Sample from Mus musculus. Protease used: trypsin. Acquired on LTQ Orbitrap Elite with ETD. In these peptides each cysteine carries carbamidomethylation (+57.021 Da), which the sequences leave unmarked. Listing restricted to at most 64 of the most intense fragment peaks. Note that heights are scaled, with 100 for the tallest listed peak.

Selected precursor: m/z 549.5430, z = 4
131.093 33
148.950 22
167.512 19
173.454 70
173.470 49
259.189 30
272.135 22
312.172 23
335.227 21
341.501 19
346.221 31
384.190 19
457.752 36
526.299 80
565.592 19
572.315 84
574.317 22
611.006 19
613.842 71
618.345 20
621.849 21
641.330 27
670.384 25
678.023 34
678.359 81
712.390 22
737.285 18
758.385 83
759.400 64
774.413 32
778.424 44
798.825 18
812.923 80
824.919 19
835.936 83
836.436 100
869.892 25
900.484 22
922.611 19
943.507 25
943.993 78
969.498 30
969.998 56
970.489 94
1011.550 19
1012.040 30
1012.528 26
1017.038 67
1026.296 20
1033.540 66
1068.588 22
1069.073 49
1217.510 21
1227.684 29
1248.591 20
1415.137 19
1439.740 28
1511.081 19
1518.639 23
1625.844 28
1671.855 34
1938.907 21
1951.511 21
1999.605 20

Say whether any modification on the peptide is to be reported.
Modifications to report: none.

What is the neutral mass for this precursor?
2194.143 Da, which is the difference m/z − 1.00728 multiplied by 4.

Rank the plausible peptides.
{"FFTLDTDLQALRWEPSKK": "very high, 99%"}

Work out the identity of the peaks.
z14^2+i 836.436; c8 970.489; z5 572.315; z14^2 835.936; z17^3+i 678.359; c13^2 812.923; c4 526.299; z10^2 613.842; c17^2 1033.540; z6+H 759.400; c16^2+i 969.998; z13^2 778.424; z7^2 457.752; z17^3 678.023; z1 131.093; y6 774.413; z3 346.221; z2 259.189; c16^2 969.498; z10+H 1227.684; c5 641.330; z11^2 670.384; c2 312.172

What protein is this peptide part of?
Inactive phospholipase C-like protein 1 (Plcl1, Q3USB7), residues 135 to 152.

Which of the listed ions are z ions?
z1, z2, z3, z5, z7, z10, z11, z13, z14 and z17.